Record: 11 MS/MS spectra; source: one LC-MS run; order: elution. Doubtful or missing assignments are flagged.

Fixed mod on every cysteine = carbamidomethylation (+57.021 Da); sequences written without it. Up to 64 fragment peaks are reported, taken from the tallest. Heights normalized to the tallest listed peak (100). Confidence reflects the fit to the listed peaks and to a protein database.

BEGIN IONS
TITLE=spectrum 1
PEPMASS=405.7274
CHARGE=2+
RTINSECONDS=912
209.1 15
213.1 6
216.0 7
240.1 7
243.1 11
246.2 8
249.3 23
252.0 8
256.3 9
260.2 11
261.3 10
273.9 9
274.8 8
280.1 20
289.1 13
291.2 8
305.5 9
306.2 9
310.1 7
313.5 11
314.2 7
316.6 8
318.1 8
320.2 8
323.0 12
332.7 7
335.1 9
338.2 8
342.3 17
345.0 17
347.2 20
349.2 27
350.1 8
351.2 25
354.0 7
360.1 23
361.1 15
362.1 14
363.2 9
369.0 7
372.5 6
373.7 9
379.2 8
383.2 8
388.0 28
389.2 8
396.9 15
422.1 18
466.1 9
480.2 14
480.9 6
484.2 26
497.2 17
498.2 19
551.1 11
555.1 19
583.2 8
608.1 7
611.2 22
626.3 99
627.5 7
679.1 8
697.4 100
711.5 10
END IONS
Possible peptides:
- LAAAHAEK, 90%
Modifications: none | Intensity explained: 34% | Stretches of unproven order: A6-K8
What each peak is: 347.2 is y3 | 484.2 is y4 | 555.1 is y5 | 626.3 is y6 | 697.4 is y7 | 349.2 is y7++ | 256.3 is b3 | 396.9 is p-H2O++ | 627.5 is y6 M+1

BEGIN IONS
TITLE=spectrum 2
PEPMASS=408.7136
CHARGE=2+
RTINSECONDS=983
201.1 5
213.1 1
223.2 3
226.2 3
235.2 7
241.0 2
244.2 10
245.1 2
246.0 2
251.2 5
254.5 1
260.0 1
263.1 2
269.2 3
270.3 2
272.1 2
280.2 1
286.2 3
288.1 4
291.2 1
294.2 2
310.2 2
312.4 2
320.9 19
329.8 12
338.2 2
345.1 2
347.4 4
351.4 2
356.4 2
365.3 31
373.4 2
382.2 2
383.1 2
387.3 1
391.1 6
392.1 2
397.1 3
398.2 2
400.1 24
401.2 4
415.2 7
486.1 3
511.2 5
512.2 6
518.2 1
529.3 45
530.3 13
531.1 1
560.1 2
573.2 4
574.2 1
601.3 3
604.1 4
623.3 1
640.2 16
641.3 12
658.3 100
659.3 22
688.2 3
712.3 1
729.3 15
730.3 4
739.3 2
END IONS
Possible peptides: no peptide assigned

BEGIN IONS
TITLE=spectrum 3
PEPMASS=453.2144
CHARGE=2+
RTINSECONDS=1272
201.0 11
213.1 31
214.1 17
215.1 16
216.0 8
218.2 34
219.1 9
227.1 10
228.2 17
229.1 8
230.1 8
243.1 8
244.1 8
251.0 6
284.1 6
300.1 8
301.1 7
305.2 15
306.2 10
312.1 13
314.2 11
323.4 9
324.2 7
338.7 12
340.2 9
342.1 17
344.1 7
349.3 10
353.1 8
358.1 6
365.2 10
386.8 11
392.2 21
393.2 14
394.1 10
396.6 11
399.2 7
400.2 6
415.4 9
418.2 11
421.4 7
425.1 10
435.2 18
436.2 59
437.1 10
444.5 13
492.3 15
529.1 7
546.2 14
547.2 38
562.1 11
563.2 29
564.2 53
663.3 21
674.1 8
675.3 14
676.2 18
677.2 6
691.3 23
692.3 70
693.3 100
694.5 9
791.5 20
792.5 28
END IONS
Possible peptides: unidentified

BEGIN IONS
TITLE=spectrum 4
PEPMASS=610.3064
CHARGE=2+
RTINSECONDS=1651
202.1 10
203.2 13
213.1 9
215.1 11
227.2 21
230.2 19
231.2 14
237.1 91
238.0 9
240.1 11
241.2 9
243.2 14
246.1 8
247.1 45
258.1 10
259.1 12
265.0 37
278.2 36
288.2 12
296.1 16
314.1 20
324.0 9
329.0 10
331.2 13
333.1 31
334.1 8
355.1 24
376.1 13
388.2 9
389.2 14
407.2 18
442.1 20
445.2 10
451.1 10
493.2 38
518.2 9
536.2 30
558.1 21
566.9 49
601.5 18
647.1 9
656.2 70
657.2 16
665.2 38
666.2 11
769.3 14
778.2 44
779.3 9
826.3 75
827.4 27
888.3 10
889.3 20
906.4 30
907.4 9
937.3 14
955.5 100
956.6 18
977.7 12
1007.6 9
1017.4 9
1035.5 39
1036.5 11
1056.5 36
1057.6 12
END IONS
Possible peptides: no reliable match

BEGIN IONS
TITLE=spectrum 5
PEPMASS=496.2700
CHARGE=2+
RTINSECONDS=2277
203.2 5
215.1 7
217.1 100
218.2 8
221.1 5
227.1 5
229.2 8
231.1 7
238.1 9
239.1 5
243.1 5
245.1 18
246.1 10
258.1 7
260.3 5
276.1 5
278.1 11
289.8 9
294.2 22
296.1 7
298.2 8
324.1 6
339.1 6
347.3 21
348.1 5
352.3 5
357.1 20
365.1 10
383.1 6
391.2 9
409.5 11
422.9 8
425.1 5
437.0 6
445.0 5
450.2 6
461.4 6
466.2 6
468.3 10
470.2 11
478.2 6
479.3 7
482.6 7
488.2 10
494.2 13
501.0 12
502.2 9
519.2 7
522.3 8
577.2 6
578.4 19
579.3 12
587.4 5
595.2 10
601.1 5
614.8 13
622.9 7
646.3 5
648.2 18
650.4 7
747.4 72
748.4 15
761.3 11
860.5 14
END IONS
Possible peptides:
- MIVEQIMK, 90%
Modifications: none | Intensity explained: 37% | Stretches of unproven order: M7-K8
What each peak is: 278.1 is y2 | 391.2 is y3 | 519.2 is y4 | 648.2 is y5 | 747.4 is y6 | 860.5 is y7 | 245.1 is b2 | 227.1 is b2-H2O | 217.1 is a2 | 748.4 is y6 M+1

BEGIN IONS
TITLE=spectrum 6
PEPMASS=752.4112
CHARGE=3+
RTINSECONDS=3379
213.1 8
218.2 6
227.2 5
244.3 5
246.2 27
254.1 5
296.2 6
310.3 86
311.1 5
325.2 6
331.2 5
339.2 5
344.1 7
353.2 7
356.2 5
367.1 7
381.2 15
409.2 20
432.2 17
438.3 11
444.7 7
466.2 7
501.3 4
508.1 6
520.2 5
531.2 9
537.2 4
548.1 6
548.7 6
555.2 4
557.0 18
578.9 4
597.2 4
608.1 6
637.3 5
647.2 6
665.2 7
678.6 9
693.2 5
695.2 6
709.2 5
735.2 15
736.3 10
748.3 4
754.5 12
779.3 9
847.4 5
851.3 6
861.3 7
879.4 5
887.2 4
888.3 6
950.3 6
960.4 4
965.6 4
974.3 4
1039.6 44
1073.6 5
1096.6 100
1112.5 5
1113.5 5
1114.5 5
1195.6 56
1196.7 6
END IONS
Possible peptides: no confident match

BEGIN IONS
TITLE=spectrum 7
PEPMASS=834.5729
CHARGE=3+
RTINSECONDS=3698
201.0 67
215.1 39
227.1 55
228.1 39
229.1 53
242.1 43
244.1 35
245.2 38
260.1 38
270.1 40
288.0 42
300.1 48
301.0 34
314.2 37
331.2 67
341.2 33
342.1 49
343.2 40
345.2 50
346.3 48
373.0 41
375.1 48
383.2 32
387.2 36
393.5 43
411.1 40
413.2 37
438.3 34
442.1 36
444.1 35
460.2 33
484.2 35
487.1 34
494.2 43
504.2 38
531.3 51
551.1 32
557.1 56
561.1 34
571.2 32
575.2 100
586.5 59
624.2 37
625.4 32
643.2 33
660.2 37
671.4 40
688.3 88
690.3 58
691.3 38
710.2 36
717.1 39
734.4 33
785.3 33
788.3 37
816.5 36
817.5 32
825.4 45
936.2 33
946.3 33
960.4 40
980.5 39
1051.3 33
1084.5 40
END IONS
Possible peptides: unidentified

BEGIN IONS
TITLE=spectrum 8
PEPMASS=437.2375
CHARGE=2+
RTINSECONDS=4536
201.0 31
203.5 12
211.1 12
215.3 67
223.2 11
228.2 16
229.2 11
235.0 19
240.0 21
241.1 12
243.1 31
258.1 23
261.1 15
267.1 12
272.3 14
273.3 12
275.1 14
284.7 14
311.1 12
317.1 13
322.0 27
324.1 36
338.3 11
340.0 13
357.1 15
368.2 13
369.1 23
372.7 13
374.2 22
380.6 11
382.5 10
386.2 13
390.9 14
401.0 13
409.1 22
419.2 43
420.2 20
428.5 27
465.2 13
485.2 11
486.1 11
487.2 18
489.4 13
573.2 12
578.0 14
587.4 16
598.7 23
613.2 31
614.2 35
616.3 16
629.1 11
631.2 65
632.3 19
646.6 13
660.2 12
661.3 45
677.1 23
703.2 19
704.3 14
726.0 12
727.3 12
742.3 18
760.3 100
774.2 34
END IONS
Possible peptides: no confident match

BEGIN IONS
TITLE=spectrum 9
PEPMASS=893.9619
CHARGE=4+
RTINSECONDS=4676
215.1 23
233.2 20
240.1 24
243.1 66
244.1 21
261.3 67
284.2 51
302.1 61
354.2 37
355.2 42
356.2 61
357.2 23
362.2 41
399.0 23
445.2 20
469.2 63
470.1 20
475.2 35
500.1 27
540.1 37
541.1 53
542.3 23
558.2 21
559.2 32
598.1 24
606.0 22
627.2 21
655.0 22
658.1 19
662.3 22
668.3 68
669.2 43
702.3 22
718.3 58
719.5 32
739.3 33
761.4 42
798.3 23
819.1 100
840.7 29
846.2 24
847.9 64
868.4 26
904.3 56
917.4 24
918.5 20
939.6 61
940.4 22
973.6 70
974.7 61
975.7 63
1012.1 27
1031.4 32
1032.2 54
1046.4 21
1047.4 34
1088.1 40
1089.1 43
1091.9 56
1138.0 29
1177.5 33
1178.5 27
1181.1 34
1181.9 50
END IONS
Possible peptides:
- SNIGHCESAAGIAGITKVLMQMKHGEIAPSLHSK, 85%
Modifications: only the fixed ones | Intensity explained: 6% | Stretches of unproven order: S1-E7, S8-I27, P29-K34
What each peak is: 668.3 is y6 | 739.3 is y7 | 798.3 is b7 | 868.4 is b8-NH3

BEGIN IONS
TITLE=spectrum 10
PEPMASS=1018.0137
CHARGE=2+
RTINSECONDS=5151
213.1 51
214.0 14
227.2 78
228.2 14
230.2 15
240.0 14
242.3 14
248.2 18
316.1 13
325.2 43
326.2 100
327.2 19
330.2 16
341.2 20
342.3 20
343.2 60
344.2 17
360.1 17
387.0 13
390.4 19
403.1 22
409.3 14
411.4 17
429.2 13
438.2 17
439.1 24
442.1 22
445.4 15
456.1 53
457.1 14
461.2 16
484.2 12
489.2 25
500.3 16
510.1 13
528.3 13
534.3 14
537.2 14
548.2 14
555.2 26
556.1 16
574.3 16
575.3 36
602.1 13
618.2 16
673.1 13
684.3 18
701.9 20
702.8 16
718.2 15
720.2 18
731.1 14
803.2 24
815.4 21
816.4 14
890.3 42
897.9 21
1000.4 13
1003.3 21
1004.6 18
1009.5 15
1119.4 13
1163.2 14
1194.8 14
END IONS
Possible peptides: none found

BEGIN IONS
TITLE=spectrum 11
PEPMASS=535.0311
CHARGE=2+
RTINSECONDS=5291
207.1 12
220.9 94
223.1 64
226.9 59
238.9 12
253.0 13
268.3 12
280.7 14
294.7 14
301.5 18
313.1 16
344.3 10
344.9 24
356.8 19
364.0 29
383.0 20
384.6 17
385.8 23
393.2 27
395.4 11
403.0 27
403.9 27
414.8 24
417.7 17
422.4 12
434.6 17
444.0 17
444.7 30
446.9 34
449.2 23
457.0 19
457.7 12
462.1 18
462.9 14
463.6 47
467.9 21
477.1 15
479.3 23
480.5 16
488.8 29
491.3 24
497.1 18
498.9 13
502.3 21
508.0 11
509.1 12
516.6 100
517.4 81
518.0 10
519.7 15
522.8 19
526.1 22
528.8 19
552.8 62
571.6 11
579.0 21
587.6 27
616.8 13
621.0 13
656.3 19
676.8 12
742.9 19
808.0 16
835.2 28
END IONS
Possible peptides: unassigned

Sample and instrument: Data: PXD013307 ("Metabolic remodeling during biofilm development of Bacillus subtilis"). The sample derives from Bacillus subtilis subsp. subtilis NCIB 3610 = ATCC 6051 = DSM 10. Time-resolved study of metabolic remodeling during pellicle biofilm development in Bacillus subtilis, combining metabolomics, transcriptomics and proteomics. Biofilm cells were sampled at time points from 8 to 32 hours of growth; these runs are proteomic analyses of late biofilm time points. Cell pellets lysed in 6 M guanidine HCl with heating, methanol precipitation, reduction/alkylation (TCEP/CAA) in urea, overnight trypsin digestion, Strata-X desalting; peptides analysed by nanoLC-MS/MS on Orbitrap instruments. Sample conditions: strain: NCIB 3610; material: pellicle biofilm cells; time: 28 h. Protease: trypsin. The fragments were produced by HCD. Low-resolution MS/MS; allow 0.5 m/z on fragment masses.